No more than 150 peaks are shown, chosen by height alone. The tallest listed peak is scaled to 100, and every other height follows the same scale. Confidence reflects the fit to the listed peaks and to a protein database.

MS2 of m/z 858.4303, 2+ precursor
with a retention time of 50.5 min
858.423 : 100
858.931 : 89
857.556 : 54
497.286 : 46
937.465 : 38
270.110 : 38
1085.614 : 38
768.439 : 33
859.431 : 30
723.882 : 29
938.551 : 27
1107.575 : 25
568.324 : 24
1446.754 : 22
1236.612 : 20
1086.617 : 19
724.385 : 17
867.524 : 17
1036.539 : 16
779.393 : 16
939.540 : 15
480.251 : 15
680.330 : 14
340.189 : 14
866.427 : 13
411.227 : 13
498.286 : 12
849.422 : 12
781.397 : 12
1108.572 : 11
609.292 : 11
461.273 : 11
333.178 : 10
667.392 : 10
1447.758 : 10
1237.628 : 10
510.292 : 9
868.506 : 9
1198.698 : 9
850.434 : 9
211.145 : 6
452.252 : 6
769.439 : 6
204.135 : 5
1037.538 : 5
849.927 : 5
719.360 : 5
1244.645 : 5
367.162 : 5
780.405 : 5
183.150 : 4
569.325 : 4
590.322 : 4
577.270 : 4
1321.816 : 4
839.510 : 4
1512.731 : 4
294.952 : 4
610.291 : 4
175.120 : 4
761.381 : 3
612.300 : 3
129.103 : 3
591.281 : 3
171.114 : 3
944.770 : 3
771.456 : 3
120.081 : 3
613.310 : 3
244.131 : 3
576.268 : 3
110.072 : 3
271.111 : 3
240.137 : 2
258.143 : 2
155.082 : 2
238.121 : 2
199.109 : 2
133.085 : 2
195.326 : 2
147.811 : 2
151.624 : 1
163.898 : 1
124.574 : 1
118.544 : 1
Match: PGDPLEAVAFEEKEGK
Probability: 99%
Mods: none | Calculated mass: 1714.8414 Da | Error: +2.7 ppm | Intensity explained: 43% | Species: Homo sapiens | Observed mass: 1714.846 Da | Residues the ladder does not order: P1-G2, G15-K16
Peak identities: 204.135 -> y2, 333.178 -> y3, 461.273 -> y4, 590.322 -> y5, 719.360 -> y6, 866.427 -> y7, 937.465 -> y8, 1036.539 -> y9, 1107.575 -> y10, 1236.612 -> y11, 1446.754 -> y13, 723.882 -> y13++, 781.397 -> y14++, 155.082 -> b2, 270.110 -> b3, 367.162 -> b4, 480.251 -> b5, 609.292 -> b6, 680.330 -> b7, 779.393 -> b8, 1512.731 -> b14, 129.103 -> y1-H2O, 591.281 -> b6-H2O, 761.381 -> b8-H2O, 452.252 -> a5, 849.422 -> parent-H2O++, 171.114 -> AV internal, 183.150 -> PL-CO internal, 211.145 -> PL internal, 340.189 -> PLE internal, 411.227 -> PLEA internal, 510.292 -> PLEAV internal, 120.081 -> F immonium, 271.111 -> b3 M+1, 610.291 -> b6 M+1, 724.385 -> y13++ M+1, 849.927 -> parent-H2O++ M+1, 850.434 -> parent-H2O++ M+2, 1037.538 -> y9 M+1, 1108.572 -> y10 M+1, 1447.758 -> y13 M+1

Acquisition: Sample origin: Homo sapiens. Fragmentation: HCD.